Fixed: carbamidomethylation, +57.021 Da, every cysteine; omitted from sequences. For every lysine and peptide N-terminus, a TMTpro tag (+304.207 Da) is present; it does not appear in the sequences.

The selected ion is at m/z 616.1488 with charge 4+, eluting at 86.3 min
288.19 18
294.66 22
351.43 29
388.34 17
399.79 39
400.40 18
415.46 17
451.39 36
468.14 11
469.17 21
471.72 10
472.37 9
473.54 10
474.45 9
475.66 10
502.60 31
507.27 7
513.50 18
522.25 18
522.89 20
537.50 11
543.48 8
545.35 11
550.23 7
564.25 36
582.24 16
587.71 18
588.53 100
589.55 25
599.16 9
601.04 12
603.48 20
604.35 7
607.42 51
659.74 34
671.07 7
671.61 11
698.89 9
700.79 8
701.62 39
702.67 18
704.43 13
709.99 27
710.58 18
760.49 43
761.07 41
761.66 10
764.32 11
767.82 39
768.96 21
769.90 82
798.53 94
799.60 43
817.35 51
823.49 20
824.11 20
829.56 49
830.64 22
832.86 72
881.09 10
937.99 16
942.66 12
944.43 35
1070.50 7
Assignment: LGLIQITTSKPIHK - 0.99
Elemental formula: C95[13C]21H200N22[15N]6O28
Precursor mass error: +1.9 ppm
Cleavages seen: 6 of 13
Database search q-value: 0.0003
From protein: BBSome complex member BBS7 (Bbs7, Q8K2G4)
Precursor neutral mass: 2460.566 Da
Order taken from the database: L1-Q5, S9-K10, P11-H13
Fragment matches: 351.43: y3^2+ or b4^2+; 451.39: y1; 513.50: b7-18^2+; 564.25: b8-18^2+; 588.53: y2 or b3; 659.74: y6^2+; 701.62: y3 or b4; 709.99: y7^2+; 760.49: y8^2+; 798.53: y4; 799.60: y4 isotope; 817.35: y9^2+; 829.56: b5; 830.64: b5 isotope; 832.86: b10^2+; 881.09: y10^2+ or b11^2+; 937.99: y11^2+ or b12^2+; 942.66: b6

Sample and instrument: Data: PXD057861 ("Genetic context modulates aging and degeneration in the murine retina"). The sample material stems from Mus musculus. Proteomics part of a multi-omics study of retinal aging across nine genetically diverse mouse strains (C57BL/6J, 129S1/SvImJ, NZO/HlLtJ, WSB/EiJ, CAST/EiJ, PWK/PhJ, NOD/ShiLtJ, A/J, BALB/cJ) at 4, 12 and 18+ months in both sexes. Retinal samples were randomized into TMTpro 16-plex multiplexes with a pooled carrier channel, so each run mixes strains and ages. Experimental condition: material: retina; mixed conditions: nine mouse strains at 4, 12 and 18 months, both sexes, plus pooled carrier channel. Digested with trypsin. Recorded with CID fragmentation (instrument: Orbitrap Eclipse). The fragment scans are low resolution (about ±0.5 m/z).